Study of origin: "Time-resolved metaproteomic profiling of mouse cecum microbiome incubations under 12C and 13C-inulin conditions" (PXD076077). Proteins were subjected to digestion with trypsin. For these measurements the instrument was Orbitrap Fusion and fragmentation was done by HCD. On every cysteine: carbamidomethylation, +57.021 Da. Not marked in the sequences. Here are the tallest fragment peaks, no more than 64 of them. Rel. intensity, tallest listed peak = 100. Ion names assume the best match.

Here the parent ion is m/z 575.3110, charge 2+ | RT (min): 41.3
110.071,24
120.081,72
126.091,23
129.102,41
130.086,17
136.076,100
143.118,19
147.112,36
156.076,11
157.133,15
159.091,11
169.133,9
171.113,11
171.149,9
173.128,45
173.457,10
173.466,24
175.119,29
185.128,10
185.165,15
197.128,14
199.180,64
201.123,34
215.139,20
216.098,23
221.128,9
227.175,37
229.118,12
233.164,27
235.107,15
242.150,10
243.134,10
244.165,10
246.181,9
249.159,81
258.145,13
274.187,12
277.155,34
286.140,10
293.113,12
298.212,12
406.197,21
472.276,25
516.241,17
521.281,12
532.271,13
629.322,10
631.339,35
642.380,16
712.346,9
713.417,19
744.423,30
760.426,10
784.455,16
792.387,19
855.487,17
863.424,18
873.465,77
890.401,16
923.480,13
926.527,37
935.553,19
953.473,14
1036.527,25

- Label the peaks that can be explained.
  175.119 [y1+ +R], 274.187 [y2+ +V], 532.271 [y4+ +EE], 631.339 [y5+ +V], 744.423 [y6+ +I], 873.465 [y7+ +E], 1036.527 [y8+ +Y], 277.155 [b2+ +IY], 406.197 [b3+ +E], 249.159 [a2+], 136.076 [imm(Y)]

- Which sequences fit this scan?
  #1 IYEIVEEVR: 0.99

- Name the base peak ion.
  The ion imm(Y) gives the peak at m/z 136.076; it corresponds to the immonium ion of tyrosine.

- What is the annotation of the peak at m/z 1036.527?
  That's y8+ at m/z 1036.527, in other words the last 8 residues (YEIVEEVR), charge 1+.

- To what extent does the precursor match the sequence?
  Calc. m/z 575.3111, error -0.3 ppm.

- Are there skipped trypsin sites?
  No site was missed.